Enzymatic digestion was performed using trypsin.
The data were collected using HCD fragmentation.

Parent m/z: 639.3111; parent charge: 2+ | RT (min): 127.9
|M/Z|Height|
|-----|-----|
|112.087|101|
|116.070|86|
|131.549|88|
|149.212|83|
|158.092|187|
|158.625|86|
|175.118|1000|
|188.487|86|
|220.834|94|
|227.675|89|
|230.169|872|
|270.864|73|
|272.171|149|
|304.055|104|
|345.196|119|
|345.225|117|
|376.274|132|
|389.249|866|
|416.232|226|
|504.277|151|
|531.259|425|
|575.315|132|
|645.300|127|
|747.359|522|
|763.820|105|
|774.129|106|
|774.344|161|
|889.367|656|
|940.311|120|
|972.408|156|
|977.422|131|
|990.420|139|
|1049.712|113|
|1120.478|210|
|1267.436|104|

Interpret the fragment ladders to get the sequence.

The precursor at m/z 639.3111 with charge 2+ has a neutral mass of 1276.608 Da.

Series: y; read from: C-terminus; start: water plus a proton (19.018):
y1 175.118: +156.100 = R
y3 389.249: +214.131 = a gap consistent with L/I + T
y4 504.277: +115.028 = D
y6 747.359: +243.082 = a gap consistent with D + Q, or E + N, or G + W
y8 977.422: +230.063 = tentatively D + D
Interval from the last y ion to the full peptide (MH+): 300.19 = A with the terminal +229.16

The b series is read from the N-terminus and starts from a proton (1.007):
b ion 416.232: +415.225 = a gap consistent with W, or A + D, or E + G, after taking off the terminal +229.16
b ion 531.259: +115.027 = D
b ion 645.300: +114.041 = N
b ion 774.344: +129.044 = E
b ion 889.367: +115.023 = D
b ion 990.420: +101.053 = T
Whole peptide (MH+, less water) minus the last b ion: 269.18 = a gap consistent with L/I + R

Joining the ladders at b 416.232 and y 977.422: 115.03 = D
Joining the ladders at b 990.420 and y 175.118: 113.08 = L/I

The matched peptide is [TMT6plex]-ADDNEDTIR, calculated mass 1276.610 Da. The masses do not tell L from I, so that choice is not read from the ladders.

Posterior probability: 99%
Interpreted peaks:
112.087 → imm. R-NH3
158.092 → y1-NH3
175.118 → y1
230.169 → cleaved tag
389.249 → y3
416.232 → b2
504.277 → y4
531.259 → b3
645.300 → b4
747.359 → y6
774.344 → b5
889.367 → b6
972.408 → b7-H2O
977.422 → y8
990.420 → b7